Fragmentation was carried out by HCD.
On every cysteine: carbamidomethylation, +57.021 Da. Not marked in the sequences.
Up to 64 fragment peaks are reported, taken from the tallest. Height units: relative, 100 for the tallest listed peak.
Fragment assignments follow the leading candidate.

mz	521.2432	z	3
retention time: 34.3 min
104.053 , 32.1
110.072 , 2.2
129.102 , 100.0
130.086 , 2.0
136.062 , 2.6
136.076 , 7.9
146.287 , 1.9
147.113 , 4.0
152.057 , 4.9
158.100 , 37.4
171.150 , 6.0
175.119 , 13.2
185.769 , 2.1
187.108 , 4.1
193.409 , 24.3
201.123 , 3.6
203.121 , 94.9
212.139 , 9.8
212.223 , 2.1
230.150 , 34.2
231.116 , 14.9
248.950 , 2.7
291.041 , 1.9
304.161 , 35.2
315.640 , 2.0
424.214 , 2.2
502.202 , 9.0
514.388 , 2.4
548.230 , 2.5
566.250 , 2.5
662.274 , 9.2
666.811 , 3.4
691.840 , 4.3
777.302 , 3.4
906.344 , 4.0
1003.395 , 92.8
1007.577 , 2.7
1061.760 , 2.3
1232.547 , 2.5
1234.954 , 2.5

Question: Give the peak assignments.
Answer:
175.119	y1+
304.161	y2+
548.230	y4+
662.274	y5+
777.302	y6+
906.344	y7+
1003.395	y8+
502.202	y8++
566.250	y9++
1232.547	y10+
231.116	b2+
203.121	a2+
201.123	int(VT)
212.139	int(TK-H2O)
230.150	int(TK)
104.053	imm(M)

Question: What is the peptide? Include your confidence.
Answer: MVVTKPEDNEDER, confident, 99%

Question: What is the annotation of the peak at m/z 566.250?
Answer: The ion observed at m/z 566.250 is y9++. It represents the last 9 residues (KPEDNEDER), charge 2+.

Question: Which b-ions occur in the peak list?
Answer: b2.

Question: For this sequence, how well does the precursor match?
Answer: Calculation gives m/z 521.2436, hence an error of -0.8 ppm.

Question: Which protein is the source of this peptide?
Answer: Inter-alpha-trypsin inhibitor heavy chain H3 (ITIH3, Q06033), residues 601 to 613.